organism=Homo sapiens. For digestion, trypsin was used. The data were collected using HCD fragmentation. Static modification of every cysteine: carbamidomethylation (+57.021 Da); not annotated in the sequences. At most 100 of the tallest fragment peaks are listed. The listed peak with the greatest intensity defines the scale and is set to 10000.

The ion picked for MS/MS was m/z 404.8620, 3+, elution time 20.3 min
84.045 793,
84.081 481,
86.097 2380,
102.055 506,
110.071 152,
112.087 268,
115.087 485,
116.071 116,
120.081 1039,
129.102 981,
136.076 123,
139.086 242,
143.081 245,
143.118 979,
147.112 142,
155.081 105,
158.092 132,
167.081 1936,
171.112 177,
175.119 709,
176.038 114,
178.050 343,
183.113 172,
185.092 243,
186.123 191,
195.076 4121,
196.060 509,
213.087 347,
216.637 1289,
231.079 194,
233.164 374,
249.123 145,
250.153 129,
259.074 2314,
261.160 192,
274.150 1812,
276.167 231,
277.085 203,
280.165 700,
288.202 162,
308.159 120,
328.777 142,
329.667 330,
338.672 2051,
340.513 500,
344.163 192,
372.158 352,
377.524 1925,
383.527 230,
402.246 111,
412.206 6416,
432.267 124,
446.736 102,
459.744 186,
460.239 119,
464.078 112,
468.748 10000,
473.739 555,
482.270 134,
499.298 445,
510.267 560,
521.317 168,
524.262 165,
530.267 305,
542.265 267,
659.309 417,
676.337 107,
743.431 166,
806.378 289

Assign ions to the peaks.
y1: 175.119
y2: 276.167
y3: 432.267
y3++: 216.637
y4++: 274.150
y5: 676.337
y5++: 338.672
y6++: 412.206
y7++: 468.748
y8++: 542.265
b2: 277.085
y1-NH3: 158.092
y4-NH3: 530.267
y5-NH3: 659.309
y5-H2O++: 329.667
y6-NH3: 806.378
y7-H2O++: 459.744
y7-NH3++: 460.239
y8-CH4SO++: 510.267
b2-CH4SO: 213.087
b2-H2O: 259.074
b3-H2O: 372.158
a1: 102.055
prec-CH4SO+++: 383.527
internal-LF-CO: 233.164
internal-LF: 261.160
E-H2O immonium: 84.045
L/I immonium: 86.097
R-NH3 immonium: 112.087
F immonium: 120.081

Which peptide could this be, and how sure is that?
EM[+15.9949]LFEDRTR (99%)